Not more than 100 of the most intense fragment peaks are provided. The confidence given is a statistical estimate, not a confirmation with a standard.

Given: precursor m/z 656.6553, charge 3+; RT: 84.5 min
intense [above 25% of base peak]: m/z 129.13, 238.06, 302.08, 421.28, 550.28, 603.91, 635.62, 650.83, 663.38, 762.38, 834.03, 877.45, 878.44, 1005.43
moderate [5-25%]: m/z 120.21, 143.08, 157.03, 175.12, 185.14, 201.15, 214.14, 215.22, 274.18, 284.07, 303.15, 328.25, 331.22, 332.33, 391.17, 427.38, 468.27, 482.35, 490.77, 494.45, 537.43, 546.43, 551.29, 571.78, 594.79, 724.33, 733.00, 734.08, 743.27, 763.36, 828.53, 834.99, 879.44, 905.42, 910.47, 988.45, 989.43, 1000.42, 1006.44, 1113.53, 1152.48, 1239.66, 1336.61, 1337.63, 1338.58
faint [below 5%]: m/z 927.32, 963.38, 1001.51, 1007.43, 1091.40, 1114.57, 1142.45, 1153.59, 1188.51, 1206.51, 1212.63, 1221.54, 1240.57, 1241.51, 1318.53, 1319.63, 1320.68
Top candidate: [+27.9949]-METNKPSFQDVLEFVR
Confidence: 50%
Not ruled out: MET[+27.9949]NKPSFQDVLEFVR (prob. 25%)
The fragments leave the site open.
Measured neutral mass: 1966.944 Da
What each peak is (first sequence): 120.21 = Imm-F, 157.03 = y1-H2O, 175.12 = y1, 274.18 = y2, 332.33 = y5²⁺, 421.28 = y3, 482.35 = b8²⁺, 494.45 = y8-H2O²⁺, 537.43 = b9-H2O²⁺, 546.43 = b9²⁺, 550.28 = y4, 551.29 = y4 isotope, 594.79 = b10-H2O²⁺, 603.91 = b10²⁺, 650.83 = precursor-H2O³⁺, 663.38 = y5, 724.33 = y12-NH3²⁺ or y12-H2O²⁺, 733.00 = y12²⁺, 762.38 = y6, 763.36 = y6 isotope, 877.45 = y7, 878.44 = y7 isotope, 905.42 = y15²⁺, 963.38 = b8, 988.45 = y8-NH3, 989.43 = y8-NH3 isotope, 1005.43 = y8, 1006.44 = y8 isotope, 1091.40 = b9, 1152.48 = y9, 1153.59 = y9 isotope, 1188.51 = b10-H2O, 1206.51 = b10, 1221.54 = y10-H2O, 1239.66 = y10, 1240.57 = y10 isotope, 1336.61 = y11, 1337.63 = y11 isotope

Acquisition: Proteolysis was carried out with trypsin. MS2 spectra: HCD, acquired on Orbitrap Fusion. Fragment m/z values are accurate only to about 0.5.